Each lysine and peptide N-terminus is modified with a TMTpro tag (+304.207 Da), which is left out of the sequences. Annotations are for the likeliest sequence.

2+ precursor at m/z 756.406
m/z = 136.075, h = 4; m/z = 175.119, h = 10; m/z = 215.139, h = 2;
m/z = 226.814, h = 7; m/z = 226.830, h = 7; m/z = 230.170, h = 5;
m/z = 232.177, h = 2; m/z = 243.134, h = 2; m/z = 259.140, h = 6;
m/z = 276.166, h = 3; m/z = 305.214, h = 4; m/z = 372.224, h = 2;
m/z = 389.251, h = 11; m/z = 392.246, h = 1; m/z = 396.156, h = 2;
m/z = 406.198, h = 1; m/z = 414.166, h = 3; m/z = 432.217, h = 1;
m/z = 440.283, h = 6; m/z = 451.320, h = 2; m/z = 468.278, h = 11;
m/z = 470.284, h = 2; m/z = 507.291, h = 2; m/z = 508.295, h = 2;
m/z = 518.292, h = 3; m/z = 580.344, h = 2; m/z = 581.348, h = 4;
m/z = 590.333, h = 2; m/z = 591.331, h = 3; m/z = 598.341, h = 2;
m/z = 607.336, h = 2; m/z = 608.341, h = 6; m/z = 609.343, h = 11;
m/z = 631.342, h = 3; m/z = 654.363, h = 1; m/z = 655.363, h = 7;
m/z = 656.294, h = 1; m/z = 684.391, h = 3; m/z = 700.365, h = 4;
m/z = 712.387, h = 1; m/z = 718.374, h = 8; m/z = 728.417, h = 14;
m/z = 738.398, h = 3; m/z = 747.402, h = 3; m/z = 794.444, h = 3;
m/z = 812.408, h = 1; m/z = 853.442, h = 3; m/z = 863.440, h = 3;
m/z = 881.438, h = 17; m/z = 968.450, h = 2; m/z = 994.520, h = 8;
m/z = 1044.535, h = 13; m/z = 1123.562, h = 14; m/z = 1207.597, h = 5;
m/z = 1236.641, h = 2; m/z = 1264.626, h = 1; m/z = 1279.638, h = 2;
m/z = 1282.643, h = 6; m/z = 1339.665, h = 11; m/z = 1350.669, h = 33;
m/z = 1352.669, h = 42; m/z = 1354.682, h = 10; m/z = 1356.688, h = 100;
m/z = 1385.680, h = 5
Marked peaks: y1 = 175.119, y2 = 276.166, y3 = 389.251, y4 = 518.292, y6 = 794.444, y8 = 1044.535, b1 = 468.278, b2 = 631.342, b3 = 718.374, b4 = 881.438, b5 = 994.520, b6 = 1123.562, b7 = 1236.641, y2-NH3 = 259.140, y3-NH3 = 372.224, b3-H2O = 700.365, a1 = 440.283, a4 = 853.442, precursor-H2O++ = 747.402, internal-YSY-H2O = 396.156, internal-YIE = 406.198, internal-YSY = 414.166, Y immonium = 136.075, whole tag = 305.214
First choice: YYSYIEITR
Posterior probability: 99%
Also possible: none
Formula: C65[13C]7H107N13[15N]2O20
Monoisotopic mass: 1510.7992 Da
Matched intensity: 31%
Bonds covered: 8 of 8
Order not fixed by the main ion series: none

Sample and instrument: Proteins were subjected to digestion with trypsin. Instrument for these spectra: Orbitrap Fusion Lumos.